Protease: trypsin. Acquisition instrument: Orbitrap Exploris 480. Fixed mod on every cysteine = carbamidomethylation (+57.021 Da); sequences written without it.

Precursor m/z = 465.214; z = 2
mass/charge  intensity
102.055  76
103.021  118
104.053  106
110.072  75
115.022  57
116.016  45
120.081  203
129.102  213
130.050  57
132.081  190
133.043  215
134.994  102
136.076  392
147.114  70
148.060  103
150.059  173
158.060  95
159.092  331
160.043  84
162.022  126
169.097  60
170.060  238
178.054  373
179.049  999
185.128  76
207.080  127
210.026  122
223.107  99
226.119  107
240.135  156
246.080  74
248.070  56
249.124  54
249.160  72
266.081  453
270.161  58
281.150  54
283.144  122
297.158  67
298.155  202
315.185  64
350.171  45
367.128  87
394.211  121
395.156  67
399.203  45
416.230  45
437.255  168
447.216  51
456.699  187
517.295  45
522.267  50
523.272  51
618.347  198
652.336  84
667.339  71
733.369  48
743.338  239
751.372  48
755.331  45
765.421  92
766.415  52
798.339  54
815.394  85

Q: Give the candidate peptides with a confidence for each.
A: WKTFTSC
Probability correct: 99%

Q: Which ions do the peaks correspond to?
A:
179.049 → y1
266.081 → y2
159.092 → immonium W
743.338 → y6
133.043 → immonium C(cam)
120.081 → immonium F
298.155 → b2-17
456.699 → parent-17^2
367.128 → y3
315.185 → b2
248.070 → y2-18
733.369 → b6-18
751.372 → b6
416.230 → b3
399.203 → b3-17
350.171 → internal TFT

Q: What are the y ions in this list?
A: y1, y2, y3 and y6.